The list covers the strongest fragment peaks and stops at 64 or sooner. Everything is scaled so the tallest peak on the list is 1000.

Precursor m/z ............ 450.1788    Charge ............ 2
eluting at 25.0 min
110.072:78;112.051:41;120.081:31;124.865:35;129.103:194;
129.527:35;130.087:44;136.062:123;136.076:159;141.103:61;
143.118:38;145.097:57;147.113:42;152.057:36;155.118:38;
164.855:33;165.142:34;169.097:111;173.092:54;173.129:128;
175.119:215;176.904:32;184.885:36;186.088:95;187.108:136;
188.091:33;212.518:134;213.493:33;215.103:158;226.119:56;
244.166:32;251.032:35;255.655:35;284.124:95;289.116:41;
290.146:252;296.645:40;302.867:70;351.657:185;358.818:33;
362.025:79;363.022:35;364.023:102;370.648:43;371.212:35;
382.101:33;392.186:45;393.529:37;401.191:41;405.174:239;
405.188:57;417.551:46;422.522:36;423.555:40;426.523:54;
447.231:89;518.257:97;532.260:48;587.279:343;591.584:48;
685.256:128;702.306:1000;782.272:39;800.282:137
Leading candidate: VDS(+79.97)IDDR
Confidence in the match: 99%
Chemical formula: C32H55N10O18P
Theoretical neutral mass: 898.3433 Da
Precursor mass error: -0.3 ppm
Species: Homo sapiens
Order not fixed by the main ion series: none
What each peak is: 175.119 -> y1, 187.108 -> a2, 215.103 -> b2, 284.124 -> b3-H3PO4, 290.146 -> y2, 351.657 -> y6-H3PO4 2+, 382.101 -> b3, 401.191 -> precursor-H3PO4 2+, 405.174 -> y3, 518.257 -> y4, 587.279 -> y5-H3PO4, 685.256 -> y5, 702.306 -> y6-H3PO4, 782.272 -> y6-H2O, 800.282 -> y6

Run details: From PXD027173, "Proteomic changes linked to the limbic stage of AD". Source organism: Homo sapiens. Experimental condition: material: brain tissue, entorhinal cortex; clinical group: Alzheimer's disease (Braak stage III-IV); extract: Fe(III)-IMAC phosphopeptide enrichment. The digesting enzyme was trypsin. The instrument in this experiment was Q Exactive HF; ions were fragmented by HCD.